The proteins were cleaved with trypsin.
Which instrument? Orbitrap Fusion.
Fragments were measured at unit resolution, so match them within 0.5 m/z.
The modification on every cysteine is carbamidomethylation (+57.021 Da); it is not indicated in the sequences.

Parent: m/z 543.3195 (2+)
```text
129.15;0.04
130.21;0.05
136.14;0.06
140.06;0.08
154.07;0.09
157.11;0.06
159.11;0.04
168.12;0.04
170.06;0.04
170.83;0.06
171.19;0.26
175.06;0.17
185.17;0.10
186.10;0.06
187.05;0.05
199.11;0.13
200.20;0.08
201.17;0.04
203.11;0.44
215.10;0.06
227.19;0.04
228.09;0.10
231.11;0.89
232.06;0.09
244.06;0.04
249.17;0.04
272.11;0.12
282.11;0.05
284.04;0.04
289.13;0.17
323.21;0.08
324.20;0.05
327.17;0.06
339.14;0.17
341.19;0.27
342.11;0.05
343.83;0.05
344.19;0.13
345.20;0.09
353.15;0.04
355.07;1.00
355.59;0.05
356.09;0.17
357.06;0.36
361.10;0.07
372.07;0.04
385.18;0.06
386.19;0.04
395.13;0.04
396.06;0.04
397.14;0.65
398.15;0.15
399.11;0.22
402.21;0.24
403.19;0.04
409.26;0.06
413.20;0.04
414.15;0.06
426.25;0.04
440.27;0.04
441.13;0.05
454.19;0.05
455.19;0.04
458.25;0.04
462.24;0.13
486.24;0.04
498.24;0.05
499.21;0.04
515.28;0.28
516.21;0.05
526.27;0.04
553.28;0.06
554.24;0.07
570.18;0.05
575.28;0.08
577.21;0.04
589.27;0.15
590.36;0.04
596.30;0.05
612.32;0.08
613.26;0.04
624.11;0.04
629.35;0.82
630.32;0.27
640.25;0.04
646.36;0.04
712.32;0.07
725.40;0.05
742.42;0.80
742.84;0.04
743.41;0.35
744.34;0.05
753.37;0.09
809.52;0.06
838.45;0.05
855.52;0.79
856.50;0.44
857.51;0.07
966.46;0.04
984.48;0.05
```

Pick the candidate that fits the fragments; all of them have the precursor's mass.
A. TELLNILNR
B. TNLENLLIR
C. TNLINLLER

The peptide is TELLNILNR (A).

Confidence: 0.99
What each peak is:
157.11 → y(1)-H2O
175.06 → y(1)
203.11 → a(2)
231.11 → b(2)
272.11 → y(2)-NH3
289.13 → y(2)
344.19 → b(3)
385.18 → y(3)-NH3
402.21 → y(3)
403.19 → y(3) isotope
498.24 → y(4)-NH3
515.28 → y(4)
516.21 → y(4) isotope
553.28 → b(5)-H2O
554.24 → b(5)-NH3
612.32 → y(5)-NH3
613.26 → y(5)-NH3 isotope
629.35 → y(5)
630.32 → y(5) isotope
725.40 → y(6)-NH3
742.42 → y(6)
838.45 → y(7)-NH3
855.52 → y(7)
856.50 → y(7) isotope
984.48 → y(8)